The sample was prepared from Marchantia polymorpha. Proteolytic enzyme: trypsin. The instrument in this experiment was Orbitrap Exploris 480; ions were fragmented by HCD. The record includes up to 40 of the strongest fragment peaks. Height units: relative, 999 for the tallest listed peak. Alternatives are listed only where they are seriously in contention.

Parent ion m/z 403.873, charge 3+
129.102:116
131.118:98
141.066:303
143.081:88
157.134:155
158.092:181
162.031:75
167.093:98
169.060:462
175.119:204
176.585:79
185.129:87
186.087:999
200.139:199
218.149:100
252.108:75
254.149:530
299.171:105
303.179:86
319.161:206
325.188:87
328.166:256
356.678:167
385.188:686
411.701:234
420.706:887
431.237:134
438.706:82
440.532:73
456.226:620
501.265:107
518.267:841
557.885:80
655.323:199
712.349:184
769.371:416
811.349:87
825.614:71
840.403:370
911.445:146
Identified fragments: {"y1": 175.119, "y2": 303.179, "y3": 431.237, "y4": 518.267, "y5": 655.323, "y5^2+": 328.166, "y6": 712.349, "y6^2+": 356.678, "y7": 769.371, "y7^2+": 385.188, "y8": 840.403, "y8^2+": 420.706, "y9": 911.445, "y9^2+": 456.226, "b2": 186.087, "b3": 299.171, "y5-18^2+": 319.161, "y8-18^2+": 411.701, "b2-17": 169.060, "a2": 158.092, "int AA": 143.081, "int IA-28": 157.134, "int IA": 185.129, "int GGH": 252.108}
Likeliest peptide: ANIAAGGHSQQR (0.99)
Modifications: none; Chemical formula: C48H80N20O17; Theoretical neutral mass: 1208.6010 Da; Cleavages seen: 10 of 11; Measured neutral mass: 1208.597 Da; Order not shown by the fragments: A1-N2